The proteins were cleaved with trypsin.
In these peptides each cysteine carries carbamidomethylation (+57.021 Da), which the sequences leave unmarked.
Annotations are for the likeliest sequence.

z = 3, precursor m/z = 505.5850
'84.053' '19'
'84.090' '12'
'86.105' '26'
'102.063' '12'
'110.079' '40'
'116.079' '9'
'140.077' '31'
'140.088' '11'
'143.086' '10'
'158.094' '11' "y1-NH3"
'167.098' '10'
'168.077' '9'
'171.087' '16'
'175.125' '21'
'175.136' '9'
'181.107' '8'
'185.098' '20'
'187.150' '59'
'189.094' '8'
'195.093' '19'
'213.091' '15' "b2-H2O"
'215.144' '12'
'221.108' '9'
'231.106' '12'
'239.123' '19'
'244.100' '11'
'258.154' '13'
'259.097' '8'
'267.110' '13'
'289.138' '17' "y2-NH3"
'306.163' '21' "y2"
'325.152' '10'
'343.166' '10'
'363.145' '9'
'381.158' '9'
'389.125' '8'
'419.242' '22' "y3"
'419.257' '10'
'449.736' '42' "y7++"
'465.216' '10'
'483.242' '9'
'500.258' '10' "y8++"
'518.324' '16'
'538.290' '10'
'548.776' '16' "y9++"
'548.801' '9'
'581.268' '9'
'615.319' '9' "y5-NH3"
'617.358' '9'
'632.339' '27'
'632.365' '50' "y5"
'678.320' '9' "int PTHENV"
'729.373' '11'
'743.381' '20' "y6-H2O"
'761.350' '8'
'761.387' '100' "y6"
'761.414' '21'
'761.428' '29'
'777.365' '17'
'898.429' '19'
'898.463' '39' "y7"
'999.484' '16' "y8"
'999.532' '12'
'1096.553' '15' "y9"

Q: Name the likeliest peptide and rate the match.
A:
- ETSTPTHENVLMR	near certain, 99%